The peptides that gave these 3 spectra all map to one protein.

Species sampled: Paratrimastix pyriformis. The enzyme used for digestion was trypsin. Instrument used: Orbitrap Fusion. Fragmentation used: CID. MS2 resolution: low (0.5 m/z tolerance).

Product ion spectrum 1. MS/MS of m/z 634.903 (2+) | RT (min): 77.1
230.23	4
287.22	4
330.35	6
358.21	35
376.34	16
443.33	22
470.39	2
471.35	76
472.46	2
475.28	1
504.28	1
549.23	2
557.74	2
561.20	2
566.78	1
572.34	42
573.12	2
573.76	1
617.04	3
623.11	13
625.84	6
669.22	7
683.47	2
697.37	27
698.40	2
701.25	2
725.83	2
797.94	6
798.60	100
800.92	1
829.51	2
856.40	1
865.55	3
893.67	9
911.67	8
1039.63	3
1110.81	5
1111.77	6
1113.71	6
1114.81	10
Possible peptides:
#1 (tmt)-GAIPEPVK(tmt), 99%
What each peak is:
798.60 y5
471.35 b3
572.34 y3
358.21 b2
697.37 b5
443.33 a3
376.34 y1
893.67 b7 or y6-H2O
911.67 y6
625.84 prec-H2O++
330.35 a2
287.22 b1
865.55 a7
472.46 b3 M+1
698.40 b5 M+1

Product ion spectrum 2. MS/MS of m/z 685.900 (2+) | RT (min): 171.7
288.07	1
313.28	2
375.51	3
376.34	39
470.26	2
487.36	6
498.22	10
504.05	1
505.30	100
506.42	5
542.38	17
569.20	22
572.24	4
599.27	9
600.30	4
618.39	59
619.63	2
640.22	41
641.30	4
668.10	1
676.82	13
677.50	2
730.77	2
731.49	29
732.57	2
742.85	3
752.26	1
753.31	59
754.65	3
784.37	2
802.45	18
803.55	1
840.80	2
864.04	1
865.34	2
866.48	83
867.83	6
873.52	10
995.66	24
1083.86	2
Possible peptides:
#1 (ac)-MNPIAALIEK(tmt), 99%
What each peak is:
505.30 y2
866.48 b8
753.31 b7
618.39 y3
640.22 b6
376.34 y1
731.49 y4
995.66 b9
569.20 b5
802.45 y5
542.38 y8++
676.82 prec-H2O++
498.22 b4
873.52 y6
599.27 y9++
487.36 y2-H2O
506.42 y2 M+1
641.30 b6 M+1
732.57 y4 M+1
288.07 b2
803.55 y5 M+1

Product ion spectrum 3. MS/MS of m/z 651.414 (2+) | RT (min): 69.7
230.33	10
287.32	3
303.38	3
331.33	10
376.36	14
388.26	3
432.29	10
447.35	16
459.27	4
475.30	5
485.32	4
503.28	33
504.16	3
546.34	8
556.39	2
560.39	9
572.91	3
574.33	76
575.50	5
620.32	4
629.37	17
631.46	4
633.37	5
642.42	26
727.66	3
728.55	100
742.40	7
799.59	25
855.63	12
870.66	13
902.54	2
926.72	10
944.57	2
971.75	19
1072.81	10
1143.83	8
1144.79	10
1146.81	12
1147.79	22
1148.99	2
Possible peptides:
#1 (tmt)-TTAAPALAK(tmt), 99%
What each peak is:
728.55 y5
574.33 b4
503.28 b3
642.42 prec-H2O++
799.59 y6
971.75 y8
447.35 y2
376.36 y1
870.66 y7
855.63 b7
926.72 b8
331.33 b1
432.29 b2
560.39 y3
546.34 a4
742.40 b6
475.30 a3
575.50 b4 M+1
485.32 b3-H2O
631.46 y4
303.38 a1
504.16 b3 M+1
556.39 b4-H2O

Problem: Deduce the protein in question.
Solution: RNA-binding protein 34 (PAPYR_7736, A0ABQ8UFL6).

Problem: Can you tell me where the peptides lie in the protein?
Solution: MNPIAALIEK (1-10), TTAAPALAK (329-337), GAIPEPVK (408-415).

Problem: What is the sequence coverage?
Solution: 27 out of 463 residues (6%).